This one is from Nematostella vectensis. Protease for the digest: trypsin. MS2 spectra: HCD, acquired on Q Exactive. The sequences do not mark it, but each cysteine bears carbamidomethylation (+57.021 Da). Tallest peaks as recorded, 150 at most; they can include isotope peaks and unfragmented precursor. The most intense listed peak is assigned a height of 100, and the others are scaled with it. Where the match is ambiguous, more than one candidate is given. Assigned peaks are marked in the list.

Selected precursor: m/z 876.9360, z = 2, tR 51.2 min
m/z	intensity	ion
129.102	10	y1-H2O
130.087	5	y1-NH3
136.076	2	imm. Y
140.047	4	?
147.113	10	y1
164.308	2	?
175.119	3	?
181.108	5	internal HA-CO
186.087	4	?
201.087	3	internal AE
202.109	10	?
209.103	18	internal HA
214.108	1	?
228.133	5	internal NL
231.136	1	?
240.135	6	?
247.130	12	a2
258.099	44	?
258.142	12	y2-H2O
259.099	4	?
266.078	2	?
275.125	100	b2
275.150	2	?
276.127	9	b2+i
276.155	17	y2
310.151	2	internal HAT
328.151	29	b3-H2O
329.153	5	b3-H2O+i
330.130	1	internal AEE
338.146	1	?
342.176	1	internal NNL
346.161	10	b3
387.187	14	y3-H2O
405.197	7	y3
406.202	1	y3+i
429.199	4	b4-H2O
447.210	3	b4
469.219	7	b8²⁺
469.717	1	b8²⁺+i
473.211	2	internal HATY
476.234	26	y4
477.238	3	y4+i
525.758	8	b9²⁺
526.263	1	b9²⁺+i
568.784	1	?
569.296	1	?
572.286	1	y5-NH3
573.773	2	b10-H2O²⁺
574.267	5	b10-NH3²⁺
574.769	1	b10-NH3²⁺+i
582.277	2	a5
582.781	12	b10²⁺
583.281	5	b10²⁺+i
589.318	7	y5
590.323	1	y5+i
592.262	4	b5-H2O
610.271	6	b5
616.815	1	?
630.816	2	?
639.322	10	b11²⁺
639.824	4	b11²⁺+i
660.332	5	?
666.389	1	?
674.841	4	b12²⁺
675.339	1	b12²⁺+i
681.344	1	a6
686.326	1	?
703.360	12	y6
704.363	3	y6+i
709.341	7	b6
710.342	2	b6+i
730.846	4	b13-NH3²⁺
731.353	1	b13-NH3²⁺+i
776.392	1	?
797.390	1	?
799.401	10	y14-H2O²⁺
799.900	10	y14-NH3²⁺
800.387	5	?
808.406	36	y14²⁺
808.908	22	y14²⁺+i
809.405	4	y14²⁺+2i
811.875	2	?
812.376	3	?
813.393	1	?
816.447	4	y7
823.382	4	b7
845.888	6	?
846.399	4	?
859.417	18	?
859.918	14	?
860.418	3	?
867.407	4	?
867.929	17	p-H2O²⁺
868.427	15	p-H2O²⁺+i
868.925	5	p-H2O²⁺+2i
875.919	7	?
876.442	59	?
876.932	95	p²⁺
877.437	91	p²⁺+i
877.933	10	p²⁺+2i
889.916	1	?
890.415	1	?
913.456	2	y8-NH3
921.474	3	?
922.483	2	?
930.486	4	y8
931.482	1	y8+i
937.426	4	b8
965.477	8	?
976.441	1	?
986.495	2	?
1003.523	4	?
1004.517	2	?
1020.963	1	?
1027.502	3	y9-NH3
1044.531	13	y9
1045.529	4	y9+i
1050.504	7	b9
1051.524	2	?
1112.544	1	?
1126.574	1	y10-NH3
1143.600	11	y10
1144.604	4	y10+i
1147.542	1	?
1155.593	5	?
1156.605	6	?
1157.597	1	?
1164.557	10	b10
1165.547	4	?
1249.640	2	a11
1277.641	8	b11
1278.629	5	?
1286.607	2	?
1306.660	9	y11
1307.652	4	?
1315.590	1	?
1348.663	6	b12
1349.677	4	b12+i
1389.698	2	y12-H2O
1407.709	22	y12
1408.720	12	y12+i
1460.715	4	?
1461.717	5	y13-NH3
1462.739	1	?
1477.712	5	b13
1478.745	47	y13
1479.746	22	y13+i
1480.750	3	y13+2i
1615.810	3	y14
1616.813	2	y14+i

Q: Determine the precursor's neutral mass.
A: By the relation M = (m/z − 1.00728) × 2, M is 1751.857 Da.

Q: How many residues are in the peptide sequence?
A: Peptide length = 15 residues.

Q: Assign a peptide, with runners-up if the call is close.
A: HHATYVNNLNIAEEK, probability 99%

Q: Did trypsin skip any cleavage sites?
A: Zero.

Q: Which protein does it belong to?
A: Superoxide dismutase (NEMVEDRAFT_v1g236349, A7RHP7), residues 53 to 67.

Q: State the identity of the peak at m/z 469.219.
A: m/z 469.219 is labelled b8²⁺, which refers to the first 8 residues (HHATYVNN), charge 2+.

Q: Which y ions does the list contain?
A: y1, y2, y3, y4, y5, y6, y7, y8, y9, y10, y11, y12, y13 and y14.